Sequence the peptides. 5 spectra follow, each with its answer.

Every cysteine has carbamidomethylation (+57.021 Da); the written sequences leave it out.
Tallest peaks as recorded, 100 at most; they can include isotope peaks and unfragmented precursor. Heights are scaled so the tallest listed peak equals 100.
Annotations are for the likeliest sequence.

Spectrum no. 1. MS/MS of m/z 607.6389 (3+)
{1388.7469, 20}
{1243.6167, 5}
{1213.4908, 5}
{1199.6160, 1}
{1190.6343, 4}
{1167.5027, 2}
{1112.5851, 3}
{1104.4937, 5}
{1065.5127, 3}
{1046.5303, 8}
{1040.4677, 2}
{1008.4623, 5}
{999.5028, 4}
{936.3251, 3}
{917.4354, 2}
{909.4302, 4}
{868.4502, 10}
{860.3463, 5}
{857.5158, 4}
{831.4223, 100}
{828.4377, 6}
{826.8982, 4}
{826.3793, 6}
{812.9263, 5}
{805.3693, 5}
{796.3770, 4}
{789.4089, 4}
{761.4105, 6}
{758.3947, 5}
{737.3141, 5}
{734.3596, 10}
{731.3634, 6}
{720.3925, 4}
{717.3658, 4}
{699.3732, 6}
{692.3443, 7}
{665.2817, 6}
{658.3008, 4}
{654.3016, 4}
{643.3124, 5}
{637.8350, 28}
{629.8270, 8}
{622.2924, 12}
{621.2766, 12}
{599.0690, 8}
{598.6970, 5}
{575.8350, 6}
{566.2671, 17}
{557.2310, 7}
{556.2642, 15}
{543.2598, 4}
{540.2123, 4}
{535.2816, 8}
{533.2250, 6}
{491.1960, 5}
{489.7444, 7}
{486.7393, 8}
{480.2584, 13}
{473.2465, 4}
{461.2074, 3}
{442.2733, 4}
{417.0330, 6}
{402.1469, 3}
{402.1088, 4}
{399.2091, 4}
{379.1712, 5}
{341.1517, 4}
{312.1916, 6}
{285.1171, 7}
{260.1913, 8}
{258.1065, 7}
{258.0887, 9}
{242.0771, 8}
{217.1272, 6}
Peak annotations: 621.2766 y(5) | 734.3596 y(6) +I | 831.4223 y(7) +P | 480.2584 y(8)^2+ +K | 1046.5303 y(9) +S | 637.8350 y(11)^2+ +DI | 285.1171 b(3)-H2O | 486.7393 b(9)-H2O^2+ | 535.2816 b(10)-H2O^2+ | 312.1916 internal-PIT
Best candidate: SNTMLDISKPITEDTR
Conf.: probable
Lower-ranked matches: -

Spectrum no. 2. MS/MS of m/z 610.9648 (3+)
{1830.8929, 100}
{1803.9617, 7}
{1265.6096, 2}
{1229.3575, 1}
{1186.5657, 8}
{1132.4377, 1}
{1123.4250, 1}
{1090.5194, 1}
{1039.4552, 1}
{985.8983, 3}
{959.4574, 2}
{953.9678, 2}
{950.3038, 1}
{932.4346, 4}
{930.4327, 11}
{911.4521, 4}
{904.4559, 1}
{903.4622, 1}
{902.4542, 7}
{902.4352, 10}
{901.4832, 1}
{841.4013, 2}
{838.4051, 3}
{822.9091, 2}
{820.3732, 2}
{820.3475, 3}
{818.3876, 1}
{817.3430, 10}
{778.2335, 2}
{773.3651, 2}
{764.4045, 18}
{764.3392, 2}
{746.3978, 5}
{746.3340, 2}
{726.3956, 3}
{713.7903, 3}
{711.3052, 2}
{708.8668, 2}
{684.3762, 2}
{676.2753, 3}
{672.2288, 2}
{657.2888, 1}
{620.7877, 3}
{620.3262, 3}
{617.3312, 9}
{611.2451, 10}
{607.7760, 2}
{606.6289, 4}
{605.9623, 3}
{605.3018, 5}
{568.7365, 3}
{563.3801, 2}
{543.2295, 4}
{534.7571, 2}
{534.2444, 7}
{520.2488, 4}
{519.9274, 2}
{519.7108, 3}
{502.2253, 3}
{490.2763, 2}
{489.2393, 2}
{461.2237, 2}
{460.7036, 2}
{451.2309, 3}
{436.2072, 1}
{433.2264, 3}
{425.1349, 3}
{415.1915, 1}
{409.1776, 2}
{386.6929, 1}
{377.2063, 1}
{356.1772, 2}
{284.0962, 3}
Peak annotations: 617.3312 y(5) | 764.4045 y(6) +F | 451.2309 y(7)^2+ +H | 773.3651 y(12)^2+ | 817.3430 b(6) | 409.1776 b(6)^2+ | 930.4327 b(7) +L | 534.2444 b(8)^2+ +H | 607.7760 b(9)^2+ +F | 746.3978 y(6)-H2O | 620.3262 y(10)-NH3^2+ | 820.3732 b(13)-NH3^2+ | 902.4352 a(7) | 605.3018 prec-NH3^3+
Best candidate: ERCEELLHFQVSQR
Conf.: probable
Lower-ranked matches: -

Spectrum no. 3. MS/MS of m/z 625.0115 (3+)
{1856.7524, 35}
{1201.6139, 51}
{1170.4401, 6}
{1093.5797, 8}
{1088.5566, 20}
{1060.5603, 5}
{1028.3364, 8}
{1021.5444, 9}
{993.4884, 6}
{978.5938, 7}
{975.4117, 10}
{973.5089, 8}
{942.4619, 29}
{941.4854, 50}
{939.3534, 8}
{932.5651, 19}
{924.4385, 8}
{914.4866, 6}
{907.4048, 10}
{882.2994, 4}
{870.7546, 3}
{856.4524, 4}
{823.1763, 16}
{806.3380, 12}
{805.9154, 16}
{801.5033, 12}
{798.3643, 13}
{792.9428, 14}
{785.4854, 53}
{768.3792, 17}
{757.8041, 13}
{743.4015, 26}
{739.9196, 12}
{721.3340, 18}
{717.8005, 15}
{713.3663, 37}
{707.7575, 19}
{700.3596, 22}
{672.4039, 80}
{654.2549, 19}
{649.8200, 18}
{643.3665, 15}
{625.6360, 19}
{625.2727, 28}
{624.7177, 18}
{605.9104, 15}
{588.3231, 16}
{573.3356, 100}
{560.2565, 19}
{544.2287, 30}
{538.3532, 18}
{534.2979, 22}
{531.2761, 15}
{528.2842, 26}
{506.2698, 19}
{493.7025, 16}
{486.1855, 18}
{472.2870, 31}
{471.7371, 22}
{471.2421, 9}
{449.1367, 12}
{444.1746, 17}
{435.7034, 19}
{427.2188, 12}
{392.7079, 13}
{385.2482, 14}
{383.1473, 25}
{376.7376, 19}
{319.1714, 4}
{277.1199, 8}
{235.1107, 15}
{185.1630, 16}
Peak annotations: 385.2482 y(3) +LPR | 472.2870 y(4) +S | 573.3356 y(5) +T | 672.4039 y(6) +V | 785.4854 y(7) +L | 932.5651 y(8) +F | 713.3663 b(6) | 941.4854 b(8) +VE | 471.2421 b(8)^2+ | 1088.5566 b(9) +F | 1201.6139 b(10) +L | 924.4385 b(8)-NH3 | 444.1746 internal-EGQE
Best candidate: LREGQEVEFLVTSLPR
Conf.: probable
Lower-ranked matches: -

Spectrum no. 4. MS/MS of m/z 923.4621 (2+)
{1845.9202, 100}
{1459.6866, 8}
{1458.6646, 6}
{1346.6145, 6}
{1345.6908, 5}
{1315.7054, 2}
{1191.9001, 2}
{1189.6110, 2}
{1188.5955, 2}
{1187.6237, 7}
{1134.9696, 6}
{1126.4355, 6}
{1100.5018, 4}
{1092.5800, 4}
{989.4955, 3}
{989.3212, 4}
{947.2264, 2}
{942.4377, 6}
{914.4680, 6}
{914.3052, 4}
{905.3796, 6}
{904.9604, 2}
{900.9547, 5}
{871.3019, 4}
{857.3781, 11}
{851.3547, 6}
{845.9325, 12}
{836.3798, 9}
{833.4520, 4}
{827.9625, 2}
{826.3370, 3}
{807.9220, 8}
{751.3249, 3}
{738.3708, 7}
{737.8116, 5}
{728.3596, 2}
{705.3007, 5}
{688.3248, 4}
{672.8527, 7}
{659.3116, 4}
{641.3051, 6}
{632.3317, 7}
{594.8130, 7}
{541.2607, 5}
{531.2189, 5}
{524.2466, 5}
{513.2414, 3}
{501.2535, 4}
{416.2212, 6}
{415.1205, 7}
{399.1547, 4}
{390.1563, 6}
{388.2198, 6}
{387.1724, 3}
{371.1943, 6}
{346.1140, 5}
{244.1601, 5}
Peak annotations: 833.4520 y(7) | 1187.6237 y(11) | 1315.7054 y(12) +K | 738.3708 y(13)^2+ +C | 371.1943 b(4) | 531.2189 b(5) +C | 659.3116 b(6) +K | 942.4377 b(9) +PGE | 1100.5018 b(11) +AS | 1346.6145 b(13) +VF | 641.3051 b(6)-H2O | 914.4680 prec-H2O^2+ | 1845.9202 prec
Best candidate: GVVDCKPGEASVFQQPK
Conf.: probable
Lower-ranked matches: -

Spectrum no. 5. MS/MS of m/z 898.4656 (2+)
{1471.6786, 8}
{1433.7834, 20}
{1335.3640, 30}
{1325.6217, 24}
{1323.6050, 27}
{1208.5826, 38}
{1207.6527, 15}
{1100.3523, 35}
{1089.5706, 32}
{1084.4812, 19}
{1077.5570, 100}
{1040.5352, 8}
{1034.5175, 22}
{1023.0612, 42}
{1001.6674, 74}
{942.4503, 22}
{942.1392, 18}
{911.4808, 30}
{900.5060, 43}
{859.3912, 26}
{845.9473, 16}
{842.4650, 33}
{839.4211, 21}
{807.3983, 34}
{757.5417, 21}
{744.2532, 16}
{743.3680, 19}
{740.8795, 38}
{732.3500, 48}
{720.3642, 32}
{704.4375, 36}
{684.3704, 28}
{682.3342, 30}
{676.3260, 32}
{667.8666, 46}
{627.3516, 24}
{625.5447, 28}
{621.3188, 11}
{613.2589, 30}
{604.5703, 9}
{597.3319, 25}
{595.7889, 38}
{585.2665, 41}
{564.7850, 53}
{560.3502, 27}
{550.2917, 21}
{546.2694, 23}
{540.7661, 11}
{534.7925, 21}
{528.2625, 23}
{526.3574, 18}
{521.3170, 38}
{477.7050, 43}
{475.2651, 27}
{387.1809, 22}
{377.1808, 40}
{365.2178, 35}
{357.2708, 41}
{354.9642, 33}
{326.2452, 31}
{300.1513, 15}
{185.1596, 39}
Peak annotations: 365.2178 y(3) +AFK | 550.2917 y(5) +NA | 1077.5570 y(9) | 1208.5826 y(10) +M | 1323.6050 y(11) +D | 326.2452 b(3) +IVI
Best candidate: IVIFDMPWIMNAAFK
Conf.: probable
Lower-ranked matches: -

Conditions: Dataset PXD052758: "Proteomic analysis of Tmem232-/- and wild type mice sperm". In terms of species, the sample is from Mus musculus. Sperm lysed in 8 M urea with protease inhibitors, sonicated, BCA-quantified, trypsin-digested, TMT-labelled; UPLC coupled to timsTOF Pro; MaxQuant search against UniProt mouse. The protease used was trypsin. The peptides were measured on timsTOF Pro. Multiply charged fragments may be listed at their singly charged m/z, since the data were charge-deconvoluted.